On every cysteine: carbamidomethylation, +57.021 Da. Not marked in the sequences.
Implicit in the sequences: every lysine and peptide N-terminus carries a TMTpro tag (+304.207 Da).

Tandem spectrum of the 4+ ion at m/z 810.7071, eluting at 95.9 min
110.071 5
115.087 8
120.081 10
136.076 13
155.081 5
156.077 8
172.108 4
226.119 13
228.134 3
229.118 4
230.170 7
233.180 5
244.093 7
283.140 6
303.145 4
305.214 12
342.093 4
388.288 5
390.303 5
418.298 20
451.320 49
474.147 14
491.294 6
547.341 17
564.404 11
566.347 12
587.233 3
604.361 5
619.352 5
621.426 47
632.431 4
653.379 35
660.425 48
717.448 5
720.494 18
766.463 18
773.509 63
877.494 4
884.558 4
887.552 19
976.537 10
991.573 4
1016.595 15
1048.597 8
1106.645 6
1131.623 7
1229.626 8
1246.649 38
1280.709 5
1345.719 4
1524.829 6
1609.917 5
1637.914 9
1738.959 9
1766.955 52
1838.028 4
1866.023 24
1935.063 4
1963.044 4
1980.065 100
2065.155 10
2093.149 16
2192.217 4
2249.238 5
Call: WQTSGIFRPFIEVNIVGPQLSDK
Reliability: confident
Alternatives: n/a
Mods: only the fixed ones; Mass error: -0.2 ppm; Matched intensity: 50%; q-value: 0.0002; Protein match: Protein unc-13 homolog A (Unc13a, Q62768); Residues: 1591-1613; Observed mass: 3238.799 Da
Identified fragments: 120.081 = imm F, 155.081 = internal GP, 226.119 = internal PQ, 228.134 = internal NI, 229.118 = internal EV, 283.140 = internal GPQ, 305.214 = tag ion, 451.320 = y1+, 491.294 = b1+, 566.347 = y2+, 619.352 = b2+, 653.379 = y3+, 766.463 = y4+, 877.494 = y5-NH3+, 991.573 = y6+, 1048.597 = y7+, 1280.709 = b8+, 1524.829 = b10+, 1609.917 = a11+, 1637.914 = b11+, 1738.959 = a12+, 1766.955 = b12+, 1838.028 = a13+, 1866.023 = b13+, 1963.044 = b14-NH3+, 1980.065 = b14+, 2065.155 = a15+, 2093.149 = b15+, 2192.217 = b16+, 2249.238 = b17+
Likely co-fragmented peptide: LEIINEDDVEAYVGLK (3+), giving 547.341 = b2+, 564.404 = y2+, 621.426 = y3+, 660.425 = b3+, 720.494 = y4+, 773.509 = b4+, 887.552 = b5+, 1016.595 = b6+, 1131.623 = b7+, 1246.649 = b8+, 1345.719 = b9+

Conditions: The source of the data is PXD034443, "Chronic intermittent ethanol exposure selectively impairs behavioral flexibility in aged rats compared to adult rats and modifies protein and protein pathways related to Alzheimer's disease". Organism of origin: Rattus norvegicus. Proteolytic enzyme: trypsin. Instrument of acquisition: Q Exactive HF.